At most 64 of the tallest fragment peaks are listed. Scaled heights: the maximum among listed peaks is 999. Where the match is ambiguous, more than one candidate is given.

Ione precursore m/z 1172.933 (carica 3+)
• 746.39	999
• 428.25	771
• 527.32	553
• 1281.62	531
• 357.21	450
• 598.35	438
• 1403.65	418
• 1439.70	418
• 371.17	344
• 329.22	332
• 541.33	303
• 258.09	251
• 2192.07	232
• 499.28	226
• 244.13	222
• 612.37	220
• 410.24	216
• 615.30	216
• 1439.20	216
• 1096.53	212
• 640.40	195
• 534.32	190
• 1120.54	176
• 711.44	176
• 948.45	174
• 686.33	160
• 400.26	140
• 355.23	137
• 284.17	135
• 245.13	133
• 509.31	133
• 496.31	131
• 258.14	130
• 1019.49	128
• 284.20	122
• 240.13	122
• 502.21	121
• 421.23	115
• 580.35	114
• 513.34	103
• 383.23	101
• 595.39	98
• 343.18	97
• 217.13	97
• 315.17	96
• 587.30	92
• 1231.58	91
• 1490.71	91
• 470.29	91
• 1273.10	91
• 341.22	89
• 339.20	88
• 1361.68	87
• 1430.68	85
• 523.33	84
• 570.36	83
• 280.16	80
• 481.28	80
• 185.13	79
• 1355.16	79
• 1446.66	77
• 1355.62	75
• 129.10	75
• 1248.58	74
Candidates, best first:
* ISGVLAVAPFPC[Carbamidomethyl]IPESQFLELQTASDPDLHHK	99%
Elemental formula: C159H246N40O48S
Backbone bonds with an ion: 18 of 31
Protein match: Protein SPATA31F1 (SPATA31F1, Q6ZU69)
Taxon: Homo sapiens
Observed mass: 3515.777 Da
Stretches of unproven order: I1-G3, P11-I13, P14-L19, L21-Q22, S25-D26, P27-D28, H31-K32
Labelled peaks:
746.39	y6
1281.62	y22^2
357.21	b4
1439.70	y25^2 iso1
371.17	internal PC[Carbamidomethyl]I
329.22	a4
541.33	b6
258.09	internal PC[Carbamidomethyl]
2192.07	y19
244.13	internal SGV
615.30	internal PFPC[Carbamidomethyl]I
1439.20	y25^2
1096.53	y19^2
640.40	b7
534.32	y4
1120.54	y10
711.44	b8
948.45	y8
355.23	internal LAVA
284.17	y2
245.13	internal PF
258.14	b3
1019.49	y9
284.20	internal VLA
240.13	b3-H2O
502.21	internal PFPC[Carbamidomethyl]
421.23	y3
217.13	internal PF-CO
1231.58	y11-NH3
1490.71	y13
470.29	b5
1273.10	y22-NH3^2
341.22	internal GVLA
339.20	b4-H2O
1361.68	y12
1430.68	y25-NH3^2
523.33	b6-H2O
185.13	internal LA
1355.16	y23^2
129.10	y1-H2O

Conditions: Derived from Homo sapiens. The sample: material: ejaculated spermatozoa. For digestion, trypsin was used. Which fragmentation method? HCD.